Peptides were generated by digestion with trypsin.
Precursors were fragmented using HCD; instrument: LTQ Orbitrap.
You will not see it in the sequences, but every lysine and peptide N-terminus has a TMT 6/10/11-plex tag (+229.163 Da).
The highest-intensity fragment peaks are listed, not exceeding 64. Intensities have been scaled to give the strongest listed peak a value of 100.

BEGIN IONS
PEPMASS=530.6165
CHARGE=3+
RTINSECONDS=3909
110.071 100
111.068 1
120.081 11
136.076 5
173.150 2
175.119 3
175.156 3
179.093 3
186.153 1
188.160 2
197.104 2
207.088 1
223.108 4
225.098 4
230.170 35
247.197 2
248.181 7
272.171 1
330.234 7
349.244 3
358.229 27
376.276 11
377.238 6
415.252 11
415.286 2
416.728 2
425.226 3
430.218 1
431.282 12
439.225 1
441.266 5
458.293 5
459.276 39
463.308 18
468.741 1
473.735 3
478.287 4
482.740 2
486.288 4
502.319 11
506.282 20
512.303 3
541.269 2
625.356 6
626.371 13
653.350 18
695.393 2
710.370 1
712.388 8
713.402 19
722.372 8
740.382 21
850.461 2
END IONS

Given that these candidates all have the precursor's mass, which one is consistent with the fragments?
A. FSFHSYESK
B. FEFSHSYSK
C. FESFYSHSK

B: FEFSHSYSK. Matched fragment ions of the b and y series: 3 for A, 11 for B and 6 for C.

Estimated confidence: secure
Fragment annotation: 376.276 (y(1)+), 463.308 (y(2)+), 626.371 (y(3)+), 713.402 (y(4)+), 850.461 (y(5)+), 377.238 (b(1)+), 506.282 (b(2)+), 653.350 (b(3)+), 740.382 (b(4)+), 439.225 (b(5)++), 482.740 (b(6)++), 695.393 (y(4)-H2O+), 416.728 (y(5)-H2O++), 722.372 (b(4)-H2O+), 430.218 (b(5)-H2O++), 473.735 (b(6)-H2O++), 349.244 (a(1)+), 478.287 (a(2)+), 625.356 (a(3)+), 712.388 (a(4)+), 197.104 (int SH-CO), 207.088 (int SH-H2O), 225.098 (int SH), 110.071 (H immonium), 120.081 (F immonium), 136.076 (Y immonium), 230.170 (tag ion)